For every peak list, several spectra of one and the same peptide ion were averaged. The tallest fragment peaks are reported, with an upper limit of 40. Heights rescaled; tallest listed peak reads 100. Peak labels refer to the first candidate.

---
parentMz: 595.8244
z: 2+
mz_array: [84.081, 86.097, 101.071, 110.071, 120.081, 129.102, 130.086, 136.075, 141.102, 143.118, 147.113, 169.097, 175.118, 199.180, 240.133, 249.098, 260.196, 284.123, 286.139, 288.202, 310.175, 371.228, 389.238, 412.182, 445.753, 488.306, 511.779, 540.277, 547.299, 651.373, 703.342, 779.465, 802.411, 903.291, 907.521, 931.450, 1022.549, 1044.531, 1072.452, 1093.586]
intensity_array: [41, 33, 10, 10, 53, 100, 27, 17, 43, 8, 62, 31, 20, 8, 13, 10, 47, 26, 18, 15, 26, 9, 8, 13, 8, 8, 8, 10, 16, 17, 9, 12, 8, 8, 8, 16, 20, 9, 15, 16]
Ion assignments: 129.102 y1-18, 147.113 y1, 260.196 y2, 141.102 a2, 84.081 immonium K-17, 86.097 immonium L/I, 169.097 b2, 130.086 y1-17, 284.123 b3, 1022.549 y8, 136.075 immonium Y, 651.373 y5, 547.299 y9^2+, 1093.586 y9, 931.450 b8, 412.182 b4, 779.465 y6, 101.071 immonium Q, 540.277 b5, 371.228 y3-18, 1044.531 b9, 703.342 b6, 389.238 y3, 511.779 y8^2+, 488.306 y4, 802.411 b7, 445.753 y7-17^2+, 907.521 y7
Assignment: PADQKYVELK
Confidence: high, 99%
Mods: none
Formula: C54H87N13O17
Theoretical neutral mass: 1189.6343 Da
Species: Escherichia coli
Order not shown by the fragments: none

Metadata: Sample from Escherichia coli. How were the ions fragmented? By HCD.